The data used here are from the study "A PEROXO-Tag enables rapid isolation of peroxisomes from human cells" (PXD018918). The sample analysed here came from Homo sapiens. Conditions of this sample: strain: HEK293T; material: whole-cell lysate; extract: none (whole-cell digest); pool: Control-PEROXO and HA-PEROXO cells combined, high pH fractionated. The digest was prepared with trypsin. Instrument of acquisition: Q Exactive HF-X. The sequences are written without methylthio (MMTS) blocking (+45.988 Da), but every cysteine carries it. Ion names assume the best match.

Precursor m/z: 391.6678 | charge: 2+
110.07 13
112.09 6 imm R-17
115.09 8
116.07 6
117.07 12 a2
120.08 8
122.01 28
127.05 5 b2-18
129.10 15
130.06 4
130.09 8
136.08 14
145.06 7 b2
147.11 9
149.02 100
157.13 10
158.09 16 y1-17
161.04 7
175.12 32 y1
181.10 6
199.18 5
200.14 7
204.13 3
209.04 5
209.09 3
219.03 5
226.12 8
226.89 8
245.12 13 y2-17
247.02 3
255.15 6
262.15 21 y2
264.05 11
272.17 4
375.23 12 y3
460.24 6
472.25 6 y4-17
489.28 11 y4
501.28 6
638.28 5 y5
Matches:
  GSCNLSR | 99%
PTMs: only the fixed ones; Intensity explained: 31%; Backbone bonds with an ion: 5 of 6; Protein match: Glutamine--fructose-6-phosphate aminotransferase [isomerizing] 1 (GFPT1, Q06210); Position in protein: 252-258; Organism: Homo sapiens; Measured neutral mass: 781.321 Da; Order not shown by the fragments: G1-S2